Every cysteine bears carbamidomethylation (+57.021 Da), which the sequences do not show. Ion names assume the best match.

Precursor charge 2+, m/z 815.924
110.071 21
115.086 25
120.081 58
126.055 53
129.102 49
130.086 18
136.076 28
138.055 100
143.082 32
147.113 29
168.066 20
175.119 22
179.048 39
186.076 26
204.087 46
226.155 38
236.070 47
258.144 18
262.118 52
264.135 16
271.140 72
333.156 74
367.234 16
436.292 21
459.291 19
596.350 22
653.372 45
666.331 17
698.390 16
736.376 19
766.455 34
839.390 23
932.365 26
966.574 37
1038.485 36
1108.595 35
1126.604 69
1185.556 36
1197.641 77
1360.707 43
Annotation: 147.113: y1 +K | 459.291: y4 +ALQ | 596.350: y5 +H | 653.372: y6 +G | 766.455: y7 +L | 966.574: y9 +SL | 1126.604: y10 +C | 1197.641: y11 +A | 1360.707: y12 +Y | 143.082: b2 +AA | 271.140: b3 +Q | 129.102: y1-H2O | 130.086: y1-NH3 | 258.144: y2-NH3 | 1108.595: y10-H2O | 736.376: y13-NH3++ | 115.086: a2 | 110.071: H immonium | 136.076: Y immonium
Interpretation: AAQYACSLLGHALQK
Conf.: 99%
Chemical formula: C71H115N21O21S
Bonds covered: 10 of 14
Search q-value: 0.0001
Source protein: Peroxisomal membrane protein 11B (PEX11B, Q148K5)
Residues the ladder does not order: S7-L8, A12-Q14
Probable co-eluting peptide: FNALFAQGNYSEAAK (2+), giving 262.118: b2 | 333.156: b3 | 839.390: y8 | 1038.485: y10 | 1185.556: y11

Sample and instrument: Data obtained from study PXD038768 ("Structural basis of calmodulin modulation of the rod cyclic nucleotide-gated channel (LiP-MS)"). The sample was prepared from Bos taurus. Conditions of this sample: material: rod outer segment membranes. Digest: trypsin. Peptides were fragmented with HCD and the spectra were recorded on Orbitrap Exploris 480.